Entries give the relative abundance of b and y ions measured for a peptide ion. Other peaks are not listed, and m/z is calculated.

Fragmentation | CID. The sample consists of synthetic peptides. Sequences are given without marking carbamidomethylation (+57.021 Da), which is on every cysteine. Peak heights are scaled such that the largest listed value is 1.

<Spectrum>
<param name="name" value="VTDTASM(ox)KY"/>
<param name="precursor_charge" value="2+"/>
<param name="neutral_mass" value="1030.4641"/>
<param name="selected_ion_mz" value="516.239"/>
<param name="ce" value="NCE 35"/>
<mz_values>182.08 201.12 310.18 316.15 416.18 417.20 425.70 457.21 466.71 488.24 544.24 615.28 716.33 722.30 831.36 850.40 932.40</mz_values>
<intensity_values>0.12 0.34 0.09 0.06 0.09 0.19 0.12 0.09 0.09 0.22 0.47 0.28 0.25 0.09 1.00 0.22 0.19</intensity_values>
<assignment>"y1" "b2" "y2" "b3" "y7²⁺" "b4" "b8²⁺" "y3" "y8²⁺" "b5" "y4" "y5" "y6" "b7" "y7" "b8" "y8"</assignment>
</Spectrum>

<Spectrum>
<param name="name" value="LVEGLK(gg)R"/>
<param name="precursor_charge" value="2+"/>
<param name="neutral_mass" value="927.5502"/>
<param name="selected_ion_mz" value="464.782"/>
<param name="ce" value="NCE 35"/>
<mz_values>175.12 213.16 342.20 358.71 377.73 399.22 408.24 417.26 512.31 530.34 587.36 716.40 754.45 815.47</mz_values>
<intensity_values>0.09 0.32 0.10 0.18 0.01 0.06 0.19 0.14 0.05 0.07 0.35 1.00 0.07 0.03</intensity_values>
<assignment>"y1" "b2" "b3" "y5²⁺" "b6²⁺" "b4" "y6²⁺" "y2" "b5" "y3" "y4" "y5" "b6" "y6"</assignment>
</Spectrum>

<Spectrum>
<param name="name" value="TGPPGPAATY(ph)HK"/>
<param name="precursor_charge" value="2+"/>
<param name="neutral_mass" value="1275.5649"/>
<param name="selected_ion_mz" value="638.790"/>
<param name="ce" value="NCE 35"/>
<mz_values>256.13 410.20 462.70 511.23 527.20 559.76 565.74 578.29 588.27 628.25 699.29 867.38 924.40 993.41 1021.45 1130.47</mz_values>
<intensity_values>0.01 0.02 0.01 0.08 0.02 1.00 0.02 0.01 0.07 0.03 0.03 0.08 0.04 0.01 0.13 0.02</intensity_values>
<assignment>"b3" "b5" "y8²⁺" "y9²⁺" "y3" "y10²⁺" "b11²⁺" "b7" "y11²⁺" "y4" "y5" "y7" "y8" "b10" "y9" "b11"</assignment>
</Spectrum>

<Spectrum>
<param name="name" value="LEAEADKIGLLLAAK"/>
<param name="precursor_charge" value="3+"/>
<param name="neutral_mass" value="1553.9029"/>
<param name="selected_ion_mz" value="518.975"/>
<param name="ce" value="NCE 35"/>
<mz_values>218.15 243.13 258.18 289.19 314.17 314.72 343.23 379.19 399.78 402.27 435.73 443.21 464.24 556.86 577.33 621.38 628.44 629.28 633.87 656.90 669.39 685.46 704.91 721.42 757.37 798.54 870.46 927.48 1040.56 1041.67</mz_values>
<intensity_values>0.07 0.04 0.02 0.20 0.01 0.04 0.10 0.06 0.15 0.32 0.30 1.00 0.21 0.01 0.24 0.02 0.18 0.07 0.17 0.12 0.30 0.77 0.11 0.11 0.48 0.04 0.09 0.09 0.05 0.02</intensity_values>
<assignment>"y2" "b2" "y5²⁺" "y3" "b3" "y6²⁺" "y7²⁺" "b7²⁺" "y8²⁺" "y4" "b8²⁺" "b4" "b9²⁺" "y11²⁺" "b11²⁺" "y12²⁺" "y6" "b6" "b12²⁺" "y13²⁺" "b13²⁺" "y7" "b14²⁺" "y14²⁺" "b7" "y8" "b8" "b9" "b10" "y10"</assignment>
</Spectrum>